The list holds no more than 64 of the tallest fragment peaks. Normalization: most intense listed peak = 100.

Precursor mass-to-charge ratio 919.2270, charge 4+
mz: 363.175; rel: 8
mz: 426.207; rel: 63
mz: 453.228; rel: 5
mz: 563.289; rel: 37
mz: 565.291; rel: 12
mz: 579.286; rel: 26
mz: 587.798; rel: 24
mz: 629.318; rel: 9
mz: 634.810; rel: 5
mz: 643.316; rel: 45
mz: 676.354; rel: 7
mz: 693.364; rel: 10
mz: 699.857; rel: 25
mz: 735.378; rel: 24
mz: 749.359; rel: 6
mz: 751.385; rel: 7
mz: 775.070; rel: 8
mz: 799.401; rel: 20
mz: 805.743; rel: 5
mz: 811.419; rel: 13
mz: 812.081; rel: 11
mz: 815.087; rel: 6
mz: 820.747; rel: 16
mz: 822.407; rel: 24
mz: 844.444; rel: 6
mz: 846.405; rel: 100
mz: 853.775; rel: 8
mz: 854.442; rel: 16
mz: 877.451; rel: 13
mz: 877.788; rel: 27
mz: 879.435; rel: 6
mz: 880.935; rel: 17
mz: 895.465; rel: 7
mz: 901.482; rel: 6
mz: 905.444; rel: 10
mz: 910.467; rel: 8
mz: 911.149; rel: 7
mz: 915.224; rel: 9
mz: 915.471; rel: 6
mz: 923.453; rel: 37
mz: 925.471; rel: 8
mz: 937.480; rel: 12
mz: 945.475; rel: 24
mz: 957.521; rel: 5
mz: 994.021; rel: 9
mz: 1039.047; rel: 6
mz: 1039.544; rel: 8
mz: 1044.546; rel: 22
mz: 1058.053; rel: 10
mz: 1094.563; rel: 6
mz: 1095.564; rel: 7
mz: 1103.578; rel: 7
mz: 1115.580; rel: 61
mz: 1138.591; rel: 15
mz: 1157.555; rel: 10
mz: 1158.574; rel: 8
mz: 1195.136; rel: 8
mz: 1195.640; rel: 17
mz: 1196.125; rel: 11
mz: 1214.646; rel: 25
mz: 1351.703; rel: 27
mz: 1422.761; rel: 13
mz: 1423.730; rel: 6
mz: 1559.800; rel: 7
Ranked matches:
1) RGPDGPIETPHQLAQYLLQHAHVAVVPGEPFGSR (very strong)
Elemental formula: C165H253N49O47
Theoretical neutral mass: 3672.8913 Da
Bonds covered: 22 of 33
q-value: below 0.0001
Source protein: Aminotransferase (aspC, A0A0K2GBZ8)
Position in protein: 335-368
Protein's organism: Nitrospira moscoviensis
Precursor neutral mass: 3672.879 Da
Order not shown by the fragments: R1-D4, G5-I7, P10-H11, G28-E29, P30-R34
Peak assignments: y8 at 846.405, b4 at 426.207, y11 at 1115.580, b12^2+ at 643.316, y5 at 563.289, b9 at 923.453, b24^3+ isotope at 877.788, y13 at 1351.703, b11^2+ at 579.286, b13^2+ at 699.857, y12 at 1214.646, b8 at 822.407, y9 at 945.475, b14^2+ at 735.378, y10 at 1044.546, b15^2+ at 799.401, y22^2+ isotope at 1195.640, b16^2+ at 880.935, b22^3+ at 820.747, y21^2+ at 1138.591, y14 at 1422.761, b24^3+ at 877.451, b17^2+ at 937.480, b19^2+ at 1058.053, b11 at 1157.555, b9-H2O at 905.444, b7 at 693.364, b18^2+ at 994.021, y19^2+ isotope at 1039.544, internal PHQ at 363.175, y22^2+ at 1195.136, b23^3+ at 853.775, b21^3+ at 775.070, b25^3+ at 910.467, y13^2+ at 676.354, b20^3+ at 751.385, a9 at 895.465, y15 at 1559.800, y20-NH3^2+ at 1094.563, y7 at 749.359, y16^2+ at 844.444, y19^2+ at 1039.047, y18^2+ at 957.521, b12-NH3^2+ at 634.810, b9-H2O^2+ at 453.228

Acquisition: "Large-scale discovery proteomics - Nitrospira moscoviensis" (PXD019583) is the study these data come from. The analysed material came from Nitrospira moscoviensis. Recorded for this sample: run type: fraction series; strain: M-1; genome: NZ_CP011801.1; material: cells; medium: NOB mineral salts medium with nitrite; setting: membrane bioreactor, steady state; extract: soluble protein fraction, high pH reversed-phase fractionated; fraction: high pH fraction 8. Proteins were cut into peptides with trypsin. Mass spectrometer: Q Exactive.